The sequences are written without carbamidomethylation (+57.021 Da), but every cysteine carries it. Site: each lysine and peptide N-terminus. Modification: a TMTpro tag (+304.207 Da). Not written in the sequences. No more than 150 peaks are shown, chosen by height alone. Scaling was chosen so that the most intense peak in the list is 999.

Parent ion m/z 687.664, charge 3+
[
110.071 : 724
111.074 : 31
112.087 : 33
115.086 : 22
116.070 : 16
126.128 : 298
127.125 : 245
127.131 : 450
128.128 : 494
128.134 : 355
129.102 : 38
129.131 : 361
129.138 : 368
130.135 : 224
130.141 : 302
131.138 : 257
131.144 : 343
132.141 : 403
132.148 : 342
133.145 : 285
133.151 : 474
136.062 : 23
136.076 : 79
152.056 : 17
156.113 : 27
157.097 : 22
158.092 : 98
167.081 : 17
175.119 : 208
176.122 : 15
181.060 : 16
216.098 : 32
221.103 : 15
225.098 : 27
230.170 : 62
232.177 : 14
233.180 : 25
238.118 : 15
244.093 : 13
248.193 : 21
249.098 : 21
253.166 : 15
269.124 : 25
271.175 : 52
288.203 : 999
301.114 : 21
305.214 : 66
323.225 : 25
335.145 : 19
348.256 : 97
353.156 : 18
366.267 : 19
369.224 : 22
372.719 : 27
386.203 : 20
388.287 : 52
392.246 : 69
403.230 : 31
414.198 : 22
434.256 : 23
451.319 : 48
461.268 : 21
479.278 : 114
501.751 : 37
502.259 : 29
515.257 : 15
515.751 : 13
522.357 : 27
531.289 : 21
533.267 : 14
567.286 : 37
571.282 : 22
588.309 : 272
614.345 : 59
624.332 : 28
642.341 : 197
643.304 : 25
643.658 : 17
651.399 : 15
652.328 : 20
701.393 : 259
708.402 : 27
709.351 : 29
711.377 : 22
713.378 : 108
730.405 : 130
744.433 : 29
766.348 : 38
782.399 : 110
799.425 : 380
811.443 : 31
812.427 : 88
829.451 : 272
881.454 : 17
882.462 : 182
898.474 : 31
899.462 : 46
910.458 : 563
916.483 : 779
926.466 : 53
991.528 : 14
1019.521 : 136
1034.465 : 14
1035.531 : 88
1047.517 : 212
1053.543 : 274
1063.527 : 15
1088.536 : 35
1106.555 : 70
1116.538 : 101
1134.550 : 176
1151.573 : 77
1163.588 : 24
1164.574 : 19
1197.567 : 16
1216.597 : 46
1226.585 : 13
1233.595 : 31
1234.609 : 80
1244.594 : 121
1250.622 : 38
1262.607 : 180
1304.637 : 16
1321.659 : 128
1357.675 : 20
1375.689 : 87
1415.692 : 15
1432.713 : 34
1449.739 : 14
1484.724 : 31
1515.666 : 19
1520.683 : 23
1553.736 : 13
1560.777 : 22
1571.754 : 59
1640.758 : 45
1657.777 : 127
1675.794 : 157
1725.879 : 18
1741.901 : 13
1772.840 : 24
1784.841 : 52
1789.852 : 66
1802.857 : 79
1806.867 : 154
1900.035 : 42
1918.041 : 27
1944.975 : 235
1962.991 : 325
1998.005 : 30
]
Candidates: {"SSYAS[+79.9663]QHSQLGQDLR": "firm, 99%"}
Bond coverage: 13 of 14
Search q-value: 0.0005
Protein: Plakophilin 4 (Pkp4, F1M2K6)
Residues: 343-357
Protein's organism: Rattus norvegicus
Order not shown by the fragments: S5-Q6
Labelled peaks: [(110.071, "H immonium"), (111.074, "H immonium M+1"), (112.087, "R-NH3 immonium"), (126.128, "reporter ion"), (127.125, "reporter ion"), (127.131, "reporter ion"), (128.128, "reporter ion"), (128.134, "reporter ion"), (129.131, "reporter ion"), (129.138, "reporter ion"), (130.135, "reporter ion"), (130.141, "reporter ion"), (131.138, "reporter ion"), (131.144, "reporter ion"), (132.141, "reporter ion"), (132.148, "reporter ion"), (133.145, "reporter ion"), (133.151, "reporter ion"), (136.076, "Y immonium"), (158.092, "y_1-NH3"), (175.119, "y_1"), (176.122, "y_1 M+1"), (216.098, "internal SQ"), (225.098, "internal HS"), (244.093, "internal QD"), (271.175, "y_2-NH3"), (288.203, "y_2"), (301.114, "internal GQD"), (305.214, "intact tag"), (335.145, "internal QHS-H2O"), (353.156, "internal QHS"), (386.203, "y_3-NH3"), (392.246, "b_1"), (403.230, "y_3"), (414.198, "internal LGQD"), (461.268, "b_2-H2O"), (479.278, "b_2"), (531.289, "y_4"), (571.282, "y_5-NH3"), (588.309, "y_5"), (614.345, "a_3"), (624.332, "b_3-H2O"), (642.341, "b_3"), (701.393, "y_6"), (713.378, "b_4"), (782.399, "b_5-H3PO4"), (811.443, "y_7-H2O"), (812.427, "y_7-NH3"), (829.451, "y_7"), (898.474, "y_8-H2O"), (899.462, "y_8-NH3"), (910.458, "b_6-H3PO4"), (916.483, "y_8"), (1035.531, "y_9-H2O"), (1047.517, "b_7-H3PO4"), (1053.543, "y_9"), (1134.550, "b_8-H3PO4"), (1163.588, "y_10-H2O"), (1164.574, "y_10-NH3"), (1250.622, "y_11-H3PO4"), (1262.607, "b_9-H3PO4"), (1321.659, "y_12-H3PO4"), (1375.689, "b_10-H3PO4"), (1432.713, "b_11-H3PO4"), (1484.724, "y_13-H3PO4"), (1560.777, "b_12-H3PO4"), (1571.754, "y_14-H3PO4"), (1675.794, "b_13-H3PO4")]

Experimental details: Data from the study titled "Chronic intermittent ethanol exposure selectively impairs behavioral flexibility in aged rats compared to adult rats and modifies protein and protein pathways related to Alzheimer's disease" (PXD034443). The sample comes from Rattus norvegicus. Sample details: material: hippocampus; time: aged (70 weeks old at start); extract: phosphopeptide enrichment; tmt mix: ethanol gavage and water gavage rats; fraction: 5. The peptides come from proteins digested with trypsin. What were the spectra measured on? Q Exactive HF.